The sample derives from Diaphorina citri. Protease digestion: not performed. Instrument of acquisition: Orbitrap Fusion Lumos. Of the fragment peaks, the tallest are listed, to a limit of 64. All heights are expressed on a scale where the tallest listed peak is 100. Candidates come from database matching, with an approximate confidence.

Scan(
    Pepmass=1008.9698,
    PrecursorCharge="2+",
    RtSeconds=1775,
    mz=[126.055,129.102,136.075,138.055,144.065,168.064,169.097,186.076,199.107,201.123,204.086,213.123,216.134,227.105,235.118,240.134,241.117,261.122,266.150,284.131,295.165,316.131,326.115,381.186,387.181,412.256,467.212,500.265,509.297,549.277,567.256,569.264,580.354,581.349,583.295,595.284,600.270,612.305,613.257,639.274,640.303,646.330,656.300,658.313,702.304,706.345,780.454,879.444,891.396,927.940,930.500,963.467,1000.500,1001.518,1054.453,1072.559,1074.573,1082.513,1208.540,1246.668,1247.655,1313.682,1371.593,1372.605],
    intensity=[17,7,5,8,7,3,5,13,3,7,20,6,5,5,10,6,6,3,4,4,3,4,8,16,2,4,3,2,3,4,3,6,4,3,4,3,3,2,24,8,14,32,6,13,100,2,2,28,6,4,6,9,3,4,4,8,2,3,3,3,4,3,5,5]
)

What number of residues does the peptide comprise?
Length: 18 residues.

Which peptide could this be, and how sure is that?
1. YPGPQGYQYPGYPPAPHQ: near certain, 99%

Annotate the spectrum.
646.330	y6
381.186	y3
963.467	y9
891.396	b8
136.075	Imm-Y
1371.593	b12
1372.605	b12 isotope
1054.453	b9
549.277	y5
284.131	y2
1208.540	b11
600.270	b6
261.122	b2

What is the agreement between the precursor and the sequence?
m/z (calc) = 1008.9656; error = +4.2 ppm.

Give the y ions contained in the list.
y2, y3, y5, y6 and y9.

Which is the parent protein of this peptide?
Programmed cell death 6-interacting protein (LOC103509123, A0A3Q0IXC5), residues 721 to 738 (not unique: other genes encoding it, 1).

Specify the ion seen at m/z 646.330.
m/z 646.330 is assigned as y6, that is, the last 6 residues (PPAPHQ), charge 1+.